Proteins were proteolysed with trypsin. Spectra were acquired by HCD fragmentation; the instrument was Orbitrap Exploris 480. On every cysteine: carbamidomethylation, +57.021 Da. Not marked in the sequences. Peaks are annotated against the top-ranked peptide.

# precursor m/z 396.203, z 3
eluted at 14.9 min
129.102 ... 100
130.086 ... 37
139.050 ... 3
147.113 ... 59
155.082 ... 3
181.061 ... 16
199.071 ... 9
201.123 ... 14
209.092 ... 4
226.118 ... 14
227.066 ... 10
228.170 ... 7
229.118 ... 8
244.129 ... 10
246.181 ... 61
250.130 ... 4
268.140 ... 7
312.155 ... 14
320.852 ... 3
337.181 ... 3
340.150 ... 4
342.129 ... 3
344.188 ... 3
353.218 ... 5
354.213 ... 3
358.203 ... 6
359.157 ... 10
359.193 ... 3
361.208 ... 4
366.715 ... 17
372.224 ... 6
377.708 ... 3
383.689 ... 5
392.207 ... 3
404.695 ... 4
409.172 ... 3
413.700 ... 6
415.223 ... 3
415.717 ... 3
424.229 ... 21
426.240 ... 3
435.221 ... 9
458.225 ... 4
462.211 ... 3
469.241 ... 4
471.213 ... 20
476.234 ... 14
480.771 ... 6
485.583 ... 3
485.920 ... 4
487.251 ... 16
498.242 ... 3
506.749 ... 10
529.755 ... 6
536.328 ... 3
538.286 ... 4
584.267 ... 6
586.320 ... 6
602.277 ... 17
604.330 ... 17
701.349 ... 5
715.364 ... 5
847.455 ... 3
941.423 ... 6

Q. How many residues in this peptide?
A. A total of 10 residues.

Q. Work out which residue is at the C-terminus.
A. It is lysine (K).

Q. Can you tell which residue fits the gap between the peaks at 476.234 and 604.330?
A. The gap comes to 128.096. The residue that fits is lysine (K), residue mass 128.095.

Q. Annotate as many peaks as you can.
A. 147.113 -> y1; 246.181 -> y2; 361.208 -> y3; 476.234 -> y4; 604.330 -> y5; 366.715 -> y6++; 847.455 -> y7; 424.229 -> y7++; 480.771 -> y8++; 320.852 -> y8+++; 538.286 -> y9++; 359.193 -> y9+++; 227.066 -> b2; 340.150 -> b3; 413.700 -> b7++; 941.423 -> b8; 471.213 -> b8++; 129.102 -> y1-H2O; 130.086 -> y1-NH3; 228.170 -> y2-H2O; 458.225 -> y4-H2O; 586.320 -> y5-H2O; 358.203 -> y6-NH3++; 415.223 -> y7-H2O++; 415.717 -> y7-NH3++; 404.695 -> b7-H2O++; 462.211 -> b8-H2O++; 199.071 -> a2; 312.155 -> a3; 201.123 -> internal DI-CO; 229.118 -> internal DI; 244.129 -> internal DK; 359.157 -> internal KDD; 372.224 -> internal DKK; 487.251 -> internal DKKD

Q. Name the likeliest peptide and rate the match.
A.
1. [Glu->pyro-Glu]-EDIDKKDDVK | 90%